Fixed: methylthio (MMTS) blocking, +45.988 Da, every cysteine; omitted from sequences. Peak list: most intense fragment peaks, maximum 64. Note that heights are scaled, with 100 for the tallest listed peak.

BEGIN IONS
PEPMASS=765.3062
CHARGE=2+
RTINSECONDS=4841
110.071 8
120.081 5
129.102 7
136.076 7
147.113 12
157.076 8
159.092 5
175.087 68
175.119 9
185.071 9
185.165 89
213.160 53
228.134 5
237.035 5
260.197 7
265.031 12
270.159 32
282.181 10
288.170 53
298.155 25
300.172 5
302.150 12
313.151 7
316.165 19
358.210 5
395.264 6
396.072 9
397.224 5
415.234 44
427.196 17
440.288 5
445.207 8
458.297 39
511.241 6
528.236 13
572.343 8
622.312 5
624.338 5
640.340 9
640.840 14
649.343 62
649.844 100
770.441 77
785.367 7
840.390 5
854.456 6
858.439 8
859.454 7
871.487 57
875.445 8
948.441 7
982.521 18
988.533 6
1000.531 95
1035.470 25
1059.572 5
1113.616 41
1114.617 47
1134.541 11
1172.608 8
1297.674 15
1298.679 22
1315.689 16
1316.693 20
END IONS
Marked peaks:
y1 +R: 175.119
y4 +HFY: 622.312
y5 +Y: 785.367
y6 +Y: 948.441
y7 +S: 1035.470
y8 +V: 1134.541
b2 +DC: 265.031
b3 +M: 396.072
a2: 237.035
imm. H: 110.071
imm. F: 120.081
imm. Y: 136.076
Match: DCMVSYYHFYR (high)
Modifications: only the fixed ones
Theoretical neutral mass: 1528.5938 Da
Explained intensity: 8%

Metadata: Sample source (organism): Rattus norvegicus. The study asks how a spontaneous nonsense mutation in the Tuft1 gene, found in the BXH6 recombinant inbred rat strain, affects glucose and lipid metabolism. Liver proteomes of four wild-type and four Tuft1 mutant BXH6 rats were compared by label-free DDA proteomics. Conditions of this sample: strain: BXH6 recombinant inbred; material: liver; genotype: Tuft1 nonsense mutant. The enzyme used for digestion was trypsin. The spectra come from Orbitrap Exploris 480, and fragmentation was by HCD.